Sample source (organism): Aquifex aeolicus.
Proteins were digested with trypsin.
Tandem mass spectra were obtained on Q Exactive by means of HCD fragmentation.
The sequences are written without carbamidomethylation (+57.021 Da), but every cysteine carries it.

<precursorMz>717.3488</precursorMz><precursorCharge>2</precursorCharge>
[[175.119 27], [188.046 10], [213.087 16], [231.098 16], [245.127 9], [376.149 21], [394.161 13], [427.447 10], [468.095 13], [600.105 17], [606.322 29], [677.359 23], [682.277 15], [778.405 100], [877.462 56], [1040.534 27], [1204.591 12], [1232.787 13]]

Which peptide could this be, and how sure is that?
ETYYVTAGTATTR
Reliability: firm

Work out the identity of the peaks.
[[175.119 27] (y1+), [188.046 10] (n/a), [213.087 16] (b2-H2O+), [231.098 16] (b2+), [245.127 9] (n/a), [376.149 21] (b3-H2O+), [394.161 13] (b3+), [427.447 10] (n/a), [468.095 13] (n/a), [600.105 17] (n/a), [606.322 29] (y6+), [677.359 23] (y7+), [682.277 15] (n/a), [778.405 100] (y8+), [877.462 56] (n/a), [1040.534 27] (y10+), [1204.591 12] (n/a), [1232.787 13] (n/a)]

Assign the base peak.
The m/z 778.405 peak is y8+, meaning the last 8 residues (TAGTATTR), charge 1+.